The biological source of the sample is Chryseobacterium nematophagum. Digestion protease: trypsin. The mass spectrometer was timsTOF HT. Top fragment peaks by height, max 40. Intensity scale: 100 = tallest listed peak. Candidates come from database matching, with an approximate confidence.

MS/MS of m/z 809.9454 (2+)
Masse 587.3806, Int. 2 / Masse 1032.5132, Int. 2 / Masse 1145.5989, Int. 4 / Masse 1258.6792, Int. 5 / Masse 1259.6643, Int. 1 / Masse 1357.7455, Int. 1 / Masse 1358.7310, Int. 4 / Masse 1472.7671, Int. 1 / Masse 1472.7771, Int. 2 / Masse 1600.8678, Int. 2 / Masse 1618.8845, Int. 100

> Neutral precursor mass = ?
Applying (m/z − 1.00728) × 2 yields 1617.876 Da.

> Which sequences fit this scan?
{"FIVQGSREDLIVDK": 0.99}

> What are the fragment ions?
587.3806 y5, 1032.5132 b9, 1145.5989 b10, 1258.6792 b11, 1259.6643 y11, 1357.7455 b12, 1358.7310 y12, 1472.7771 b13, 1618.8845 precursor

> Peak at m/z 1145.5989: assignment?
It is b10 at m/z 1145.5989: the first 10 residues (FIVQGSREDL), charge 1+.

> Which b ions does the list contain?
b9, b10, b11, b12 and b13.